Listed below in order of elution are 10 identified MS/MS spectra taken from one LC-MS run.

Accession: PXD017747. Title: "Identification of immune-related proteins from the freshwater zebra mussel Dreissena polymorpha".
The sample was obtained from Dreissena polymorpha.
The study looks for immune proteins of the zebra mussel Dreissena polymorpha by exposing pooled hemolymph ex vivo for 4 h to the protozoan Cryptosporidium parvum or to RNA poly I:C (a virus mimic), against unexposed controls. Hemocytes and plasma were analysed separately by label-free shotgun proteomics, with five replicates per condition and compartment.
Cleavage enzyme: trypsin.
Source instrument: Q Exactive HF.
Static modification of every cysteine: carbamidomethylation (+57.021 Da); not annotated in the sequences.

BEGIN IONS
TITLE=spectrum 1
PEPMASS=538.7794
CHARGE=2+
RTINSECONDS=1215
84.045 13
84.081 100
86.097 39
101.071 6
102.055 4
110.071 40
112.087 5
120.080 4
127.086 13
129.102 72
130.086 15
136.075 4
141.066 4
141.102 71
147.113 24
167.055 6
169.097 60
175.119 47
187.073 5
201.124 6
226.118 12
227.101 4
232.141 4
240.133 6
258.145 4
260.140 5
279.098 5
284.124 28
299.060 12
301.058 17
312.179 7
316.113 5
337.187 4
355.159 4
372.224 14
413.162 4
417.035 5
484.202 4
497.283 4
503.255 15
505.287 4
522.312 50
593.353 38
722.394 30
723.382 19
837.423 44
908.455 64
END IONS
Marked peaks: 175.119 y1; 312.179 y2; 522.312 y4; 593.353 y5; 722.394 y6; 837.423 y7; 908.455 y8; 503.255 y9++; 169.097 b2; 240.133 b3; 355.159 b4; 484.202 b5; 505.287 y4-NH3; 141.102 a2; 187.073 int AD; 284.124 int PAD; 316.113 int ADE; 84.045 E-H2O immonium; 86.097 L/I immonium; 102.055 E immonium; 110.071 H immonium; 112.087 R-NH3 immonium
Interpretation: APADEAPIHR
How sure: 99%
Other contenders: n/a
Backbone bonds with an ion: 8 of 9
Measured neutral mass: 1075.544 Da

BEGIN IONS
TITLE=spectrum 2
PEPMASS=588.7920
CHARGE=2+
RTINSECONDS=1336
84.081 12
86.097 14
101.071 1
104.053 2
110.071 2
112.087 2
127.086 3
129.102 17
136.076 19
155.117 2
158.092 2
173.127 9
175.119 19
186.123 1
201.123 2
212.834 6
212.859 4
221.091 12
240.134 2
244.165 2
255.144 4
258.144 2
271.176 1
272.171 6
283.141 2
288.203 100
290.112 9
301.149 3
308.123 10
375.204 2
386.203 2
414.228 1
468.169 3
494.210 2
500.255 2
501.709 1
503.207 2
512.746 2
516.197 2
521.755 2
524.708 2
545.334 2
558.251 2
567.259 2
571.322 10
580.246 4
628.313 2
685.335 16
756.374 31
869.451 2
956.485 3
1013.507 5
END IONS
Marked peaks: 175.119 y1; 272.171 y2; 500.255 y4; 628.313 y5; 685.335 y6; 756.374 y7; 869.451 y8; 956.485 y9; 1013.507 y10; 221.091 b2; 308.123 b3; 158.092 y1-NH3; 255.144 y2-NH3; 290.112 b3-H2O; 173.127 int SI-CO; 201.123 int SI; 240.134 int GSI-H2O; 258.144 int GSI; 86.097 L/I immonium; 101.071 Q immonium; 112.087 R-NH3 immonium; 136.076 Y immonium
Interpretation: YGSIAGQNNPR
How sure: 99%
Other contenders: n/a
Backbone bonds with an ion: 9 of 10
Measured neutral mass: 1175.569 Da

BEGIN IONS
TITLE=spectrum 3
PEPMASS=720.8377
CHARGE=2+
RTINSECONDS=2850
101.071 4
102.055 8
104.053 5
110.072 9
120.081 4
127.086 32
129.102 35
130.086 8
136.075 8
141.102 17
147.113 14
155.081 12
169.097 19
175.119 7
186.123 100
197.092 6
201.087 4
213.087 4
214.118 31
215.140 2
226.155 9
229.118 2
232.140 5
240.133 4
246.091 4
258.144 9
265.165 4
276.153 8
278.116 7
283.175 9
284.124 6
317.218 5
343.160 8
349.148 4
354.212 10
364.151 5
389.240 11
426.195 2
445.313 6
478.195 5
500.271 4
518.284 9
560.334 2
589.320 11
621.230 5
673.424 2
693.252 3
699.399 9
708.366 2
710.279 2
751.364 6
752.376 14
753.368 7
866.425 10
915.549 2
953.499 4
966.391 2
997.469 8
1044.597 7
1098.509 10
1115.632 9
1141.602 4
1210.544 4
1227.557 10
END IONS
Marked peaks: 147.113 y1; 276.153 y2; 389.240 y3; 518.284 y4; 589.320 y5; 752.376 y6; 866.425 y7; 997.469 y8; 1098.509 y9; 1227.557 y10; 214.118 b2; 343.160 b3; 129.102 y1-H2O; 130.086 y1-NH3; 258.144 y2-H2O; 500.271 y4-H2O; 1210.544 y10-NH3; 197.092 b2-NH3; 426.195 b4-H2O; 186.123 a2; 201.087 int AE; 229.118 int VE; 246.091 int MN; 278.116 int NY; 349.148 int NYA; 364.151 int YAE; 478.195 int NYAE; 102.055 E immonium; 104.053 M immonium; 136.075 Y immonium
Interpretation: NVETMNYAEIEK
How sure: 99%
Other contenders: n/a
Backbone bonds with an ion: 10 of 11
Measured neutral mass: 1439.661 Da

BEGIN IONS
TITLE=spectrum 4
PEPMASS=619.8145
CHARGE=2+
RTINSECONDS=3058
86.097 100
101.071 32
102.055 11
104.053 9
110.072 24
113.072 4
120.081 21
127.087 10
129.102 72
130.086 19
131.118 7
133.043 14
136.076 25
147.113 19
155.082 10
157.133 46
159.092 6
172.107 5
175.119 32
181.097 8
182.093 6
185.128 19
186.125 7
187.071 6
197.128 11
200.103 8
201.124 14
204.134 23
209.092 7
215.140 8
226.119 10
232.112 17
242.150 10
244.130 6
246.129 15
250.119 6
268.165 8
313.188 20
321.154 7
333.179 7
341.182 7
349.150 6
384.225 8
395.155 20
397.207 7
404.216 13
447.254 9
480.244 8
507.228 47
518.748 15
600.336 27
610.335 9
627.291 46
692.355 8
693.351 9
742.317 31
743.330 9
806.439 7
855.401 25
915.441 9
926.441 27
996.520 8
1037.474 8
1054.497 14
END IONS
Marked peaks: 175.119 y1; 627.291 y5; 742.317 y6; 855.401 y7; 926.441 y8; 1054.497 y9; 185.128 b2; 313.188 b3; 384.225 b4; 321.154 y2-NH3; 1037.474 y9-NH3; 518.748 y9-H2O++; 157.133 a2; 172.107 int QA-CO; 200.103 int QA; 242.150 int IQ; 86.097 L/I immonium; 101.071 Q immonium; 104.053 M immonium; 136.076 Y immonium
Interpretation: AIQALDGTMYR
How sure: 99%
Other contenders: n/a
Backbone bonds with an ion: 6 of 10
Measured neutral mass: 1237.614 Da

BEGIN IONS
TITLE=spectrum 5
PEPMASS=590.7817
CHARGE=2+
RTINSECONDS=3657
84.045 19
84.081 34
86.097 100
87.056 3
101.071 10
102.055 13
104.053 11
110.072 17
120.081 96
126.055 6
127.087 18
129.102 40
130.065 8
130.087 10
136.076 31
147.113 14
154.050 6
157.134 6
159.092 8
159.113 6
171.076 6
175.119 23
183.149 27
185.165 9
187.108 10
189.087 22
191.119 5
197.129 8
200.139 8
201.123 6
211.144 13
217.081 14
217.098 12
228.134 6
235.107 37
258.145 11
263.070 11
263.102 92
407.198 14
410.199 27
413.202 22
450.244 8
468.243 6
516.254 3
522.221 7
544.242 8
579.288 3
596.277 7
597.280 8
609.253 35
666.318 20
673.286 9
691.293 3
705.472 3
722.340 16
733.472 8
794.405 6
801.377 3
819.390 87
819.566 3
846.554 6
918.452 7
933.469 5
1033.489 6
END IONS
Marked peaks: 147.113 y1; 407.198 y3; 522.221 y4; 609.253 y5; 722.340 y6; 819.390 y7; 410.199 y7++; 918.452 y8; 1033.489 y9; 263.102 b2; 129.102 y1-H2O; 130.087 y1-NH3; 258.145 y2-H2O; 801.377 y7-H2O; 235.107 a2; 183.149 int PI-CO; 197.129 int VP; 201.123 int IS; 211.144 int PI; 413.202 int PISD; 544.242 int PISDM; 673.286 int PISDME; 84.045 E-H2O immonium; 84.081 K-NH3 immonium; 86.097 L/I immonium; 102.055 E immonium; 104.053 M immonium; 120.081 F immonium
Interpretation: FDVPISDMEK
How sure: 99%
Other contenders: n/a
Backbone bonds with an ion: 8 of 9
Measured neutral mass: 1179.549 Da

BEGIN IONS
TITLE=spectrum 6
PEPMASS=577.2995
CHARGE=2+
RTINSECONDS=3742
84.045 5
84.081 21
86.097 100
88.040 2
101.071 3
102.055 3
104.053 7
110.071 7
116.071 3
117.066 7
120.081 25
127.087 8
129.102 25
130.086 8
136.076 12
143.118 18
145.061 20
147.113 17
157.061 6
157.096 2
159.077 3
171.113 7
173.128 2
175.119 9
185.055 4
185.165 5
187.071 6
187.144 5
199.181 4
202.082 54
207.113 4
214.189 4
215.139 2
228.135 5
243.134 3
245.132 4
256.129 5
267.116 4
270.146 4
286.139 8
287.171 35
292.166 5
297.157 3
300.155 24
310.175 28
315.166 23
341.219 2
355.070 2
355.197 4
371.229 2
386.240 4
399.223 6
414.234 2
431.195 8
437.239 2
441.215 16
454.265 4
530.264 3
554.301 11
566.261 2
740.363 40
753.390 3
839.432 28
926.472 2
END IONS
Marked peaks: 147.113 y1; 310.175 y2; 441.215 y3; 554.301 y4; 740.363 y6; 839.432 y7; 145.061 b2; 202.082 b3; 315.166 b4; 414.234 b5; 129.102 y1-H2O; 130.086 y1-NH3; 292.166 y2-H2O; 297.157 b4-H2O; 117.066 a2; 287.171 a4; 386.240 a5; 143.118 int GL-CO; 157.096 int VG; 159.077 int GE-CO; 171.113 int GL; 187.071 int GE; 215.139 int EL-CO; 228.135 int GGL; 243.134 int EL; 245.132 int LM; 286.139 int VGE; 300.155 int GEL; 399.223 int LVGE; 431.195 int GELM; 84.045 E-H2O immonium; 84.081 K-NH3 immonium; 86.097 L/I immonium; 102.055 E immonium; 104.053 M immonium; 136.076 Y immonium
Interpretation: SGGLVGELMYK
How sure: 99%
Other contenders: n/a
Backbone bonds with an ion: 8 of 10
Measured neutral mass: 1152.584 Da

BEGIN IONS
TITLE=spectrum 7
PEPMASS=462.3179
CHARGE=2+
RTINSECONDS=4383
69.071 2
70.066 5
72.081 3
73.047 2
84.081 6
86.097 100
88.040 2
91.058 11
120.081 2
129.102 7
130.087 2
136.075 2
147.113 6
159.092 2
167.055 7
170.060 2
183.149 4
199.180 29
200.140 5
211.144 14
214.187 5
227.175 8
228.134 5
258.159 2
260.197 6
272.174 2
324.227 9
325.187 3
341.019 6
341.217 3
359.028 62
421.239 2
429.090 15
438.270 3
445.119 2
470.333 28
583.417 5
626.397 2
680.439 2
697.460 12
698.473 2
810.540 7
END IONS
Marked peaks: 147.113 y1; 260.197 y2; 470.333 y4; 583.417 y5; 697.460 y6; 810.540 y7; 227.175 b2; 341.217 b3; 129.102 y1-H2O; 130.087 y1-NH3; 680.439 y6-NH3; 199.180 a2; 183.149 int LP-CO; 200.140 int LN-CO; 211.144 int LP; 228.134 int LN; 324.227 int LPL; 325.187 int NLP; 438.270 int LNLP; 70.066 P immonium; 84.081 K-NH3 immonium; 86.097 L/I immonium
Interpretation: ILNLPLIK
How sure: 99%
Other contenders: n/a
Backbone bonds with an ion: 6 of 7
Measured neutral mass: 922.621 Da

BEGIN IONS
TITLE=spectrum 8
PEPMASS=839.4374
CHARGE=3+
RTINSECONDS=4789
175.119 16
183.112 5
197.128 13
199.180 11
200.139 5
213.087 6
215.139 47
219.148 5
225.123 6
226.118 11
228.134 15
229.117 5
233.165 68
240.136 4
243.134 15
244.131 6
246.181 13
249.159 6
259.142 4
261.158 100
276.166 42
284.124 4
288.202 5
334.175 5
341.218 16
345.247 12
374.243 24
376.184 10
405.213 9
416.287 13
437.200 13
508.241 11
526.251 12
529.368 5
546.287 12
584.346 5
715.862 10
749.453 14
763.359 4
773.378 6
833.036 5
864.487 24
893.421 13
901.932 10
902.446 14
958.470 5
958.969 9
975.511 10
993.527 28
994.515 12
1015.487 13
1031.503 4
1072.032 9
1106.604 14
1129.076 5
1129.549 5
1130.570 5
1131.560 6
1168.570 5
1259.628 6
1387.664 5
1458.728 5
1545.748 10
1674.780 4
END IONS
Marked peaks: 376.184 y3; 546.287 y5; 1031.503 y9; 1130.570 y10; 1259.628 y11; 1387.664 y12; 1458.728 y13; 1545.748 y14; 773.378 y14++; 1674.780 y15; 901.932 y16++; 958.470 y17++; 1015.487 y18++; 1072.032 y19++; 261.158 b2; 374.243 b3; 244.131 y2-NH3; 893.421 y16-NH3++; 584.346 b5-NH3; 233.165 a2; 341.218 int LLN; 958.969 y17++ isotope
Interpretation: LFLLNLQESAQEVERAEGLDNK
How sure: 99%
Other contenders: n/a
Backbone bonds with an ion: 14 of 21
Measured neutral mass: 2515.290 Da

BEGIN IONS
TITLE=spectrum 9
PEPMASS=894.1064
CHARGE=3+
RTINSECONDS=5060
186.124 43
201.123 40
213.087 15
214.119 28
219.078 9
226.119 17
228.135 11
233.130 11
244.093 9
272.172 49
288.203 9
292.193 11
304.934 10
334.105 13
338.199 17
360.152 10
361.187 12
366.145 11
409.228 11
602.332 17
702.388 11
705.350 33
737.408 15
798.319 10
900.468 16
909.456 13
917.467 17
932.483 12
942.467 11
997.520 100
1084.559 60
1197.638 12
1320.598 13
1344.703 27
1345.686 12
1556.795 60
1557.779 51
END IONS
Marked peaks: 272.172 y2; 409.228 y3; 737.408 y6; 900.468 y7; 997.520 y8; 1084.559 y9; 1197.638 y10; 1344.703 y11; 1556.795 y13; 214.119 b2; 361.187 b3; 186.124 a2; 201.123 int LS; 213.087 int PD; 219.078 int M(+15.99)A; 334.105 int AM(+15.99)D; 366.145 int FM(+15.99)A
Interpretation: NVFM(+15.99)AVAM(+15.99)DLPDFLSPYQSIHPR
How sure: 90%
Other contenders: n/a
Backbone bonds with an ion: 11 of 22
Measured neutral mass: 2679.297 Da

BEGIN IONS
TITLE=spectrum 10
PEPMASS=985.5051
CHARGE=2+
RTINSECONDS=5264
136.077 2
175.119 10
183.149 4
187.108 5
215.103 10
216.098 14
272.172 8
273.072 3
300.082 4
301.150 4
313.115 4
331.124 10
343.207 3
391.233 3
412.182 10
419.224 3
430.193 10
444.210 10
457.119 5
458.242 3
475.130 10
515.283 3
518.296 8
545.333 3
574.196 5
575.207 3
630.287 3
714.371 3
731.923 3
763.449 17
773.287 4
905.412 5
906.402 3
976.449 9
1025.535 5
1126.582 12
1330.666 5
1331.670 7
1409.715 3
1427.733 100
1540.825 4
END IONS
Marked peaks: 175.119 y1; 545.333 y5; 763.449 y7; 1025.535 y9; 1126.582 y10; 1330.666 y12; 1427.733 y13; 714.371 y13++; 1540.825 y14; 215.103 b2; 430.193 b4; 1409.715 y13-H2O; 412.182 b4-H2O; 187.108 a2; 216.098 int SQ; 313.115 int DSQ-H2O; 331.124 int DSQ; 444.210 int DSQL; 1331.670 y12 isotope
Interpretation: VDSQLPGFTFDFASGLLR
How sure: 99%
Other contenders: n/a
Backbone bonds with an ion: 9 of 17
Measured neutral mass: 1968.996 Da